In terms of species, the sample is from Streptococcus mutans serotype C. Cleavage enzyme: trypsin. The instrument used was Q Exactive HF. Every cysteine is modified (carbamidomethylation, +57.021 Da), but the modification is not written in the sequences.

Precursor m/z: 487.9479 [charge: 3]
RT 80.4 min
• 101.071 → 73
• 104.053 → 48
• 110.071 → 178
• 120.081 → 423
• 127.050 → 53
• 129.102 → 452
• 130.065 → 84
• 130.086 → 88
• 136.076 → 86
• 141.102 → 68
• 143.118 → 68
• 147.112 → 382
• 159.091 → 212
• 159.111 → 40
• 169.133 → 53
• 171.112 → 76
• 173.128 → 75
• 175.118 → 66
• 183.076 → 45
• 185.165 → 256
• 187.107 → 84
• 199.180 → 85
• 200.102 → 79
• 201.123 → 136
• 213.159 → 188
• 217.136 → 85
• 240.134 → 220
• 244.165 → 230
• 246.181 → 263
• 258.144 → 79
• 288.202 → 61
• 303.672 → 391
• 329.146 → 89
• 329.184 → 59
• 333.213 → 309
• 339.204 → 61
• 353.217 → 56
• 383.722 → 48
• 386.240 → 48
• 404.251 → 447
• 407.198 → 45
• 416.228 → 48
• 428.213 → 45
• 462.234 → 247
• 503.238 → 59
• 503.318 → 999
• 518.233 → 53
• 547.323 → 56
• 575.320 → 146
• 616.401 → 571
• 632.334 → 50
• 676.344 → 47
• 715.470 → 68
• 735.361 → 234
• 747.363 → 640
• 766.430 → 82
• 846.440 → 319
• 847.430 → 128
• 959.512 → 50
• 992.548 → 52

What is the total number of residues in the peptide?
The peptide has 14 residues.

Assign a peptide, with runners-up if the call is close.
KFAN(+0.98)IGDVIVASVK (95%)

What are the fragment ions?
503.32 = y5, 747.36 = b7, 616.40 = y6, 129.10 = y1-H2O, 404.25 = y4, 120.08 = imm F, 147.11 = y1, 846.44 = b8, 333.21 = y3, 246.18 = y2, 185.17 = VI-CO internal, 462.23 = b4, 240.13 = VAS-H2O internal, 213.16 = VI internal, 575.32 = b5, 130.09 = y1-NH3, 187.11 = SV internal, 258.14 = VAS internal, 171.11 = IG internal, 143.12 = IG-CO internal, 715.47 = y7, 547.32 = a5, 632.33 = b6, 959.51 = b9, 386.24 = y4-H2O, 159.11 = SV-CO internal

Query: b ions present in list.
b4, b5, b6, b7, b8 and b9.

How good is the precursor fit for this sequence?
By calculation the m/z is 487.9486, which means an error of -1.4 ppm.